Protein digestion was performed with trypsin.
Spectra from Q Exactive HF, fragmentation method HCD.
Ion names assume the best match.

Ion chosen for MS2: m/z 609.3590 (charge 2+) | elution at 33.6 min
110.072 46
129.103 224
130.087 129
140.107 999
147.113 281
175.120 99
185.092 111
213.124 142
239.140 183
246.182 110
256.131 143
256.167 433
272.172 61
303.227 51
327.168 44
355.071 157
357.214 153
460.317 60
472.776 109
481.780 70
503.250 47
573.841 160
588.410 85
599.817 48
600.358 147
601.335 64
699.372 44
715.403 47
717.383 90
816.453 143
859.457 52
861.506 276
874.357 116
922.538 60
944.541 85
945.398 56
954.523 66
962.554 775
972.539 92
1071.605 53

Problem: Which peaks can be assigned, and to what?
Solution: 147.113 [y1 +K], 246.182 [y2 +V], 460.317 [y4 +TL], 588.410 [y5 +K], 861.506 [y8 +GTD], 962.554 [y9 +T], 481.780 [y9²⁺], 573.841 [y10²⁺ +K(+56.03)], 256.167 [b2 +AK(+56.03)], 357.214 [b3 +T], 859.457 [b8], 972.539 [b9 +L], 1071.605 [b10 +V], 129.103 [y1-H2O], 130.087 [y1-NH3], 944.541 [y9-H2O], 472.776 [y9-H2O²⁺], 239.140 [b2-NH3], 954.523 [b9-H2O], 600.358 [parent-H2O²⁺]

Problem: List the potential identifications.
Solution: AK(+56.03)TGTDKTLVK (90%)

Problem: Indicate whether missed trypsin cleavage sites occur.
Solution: Total missed: 1 (after K7).

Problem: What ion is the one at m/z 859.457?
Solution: Assignment for m/z 859.457: b8, i.e. the first 8 residues (AKTGTDKT), charge 1+.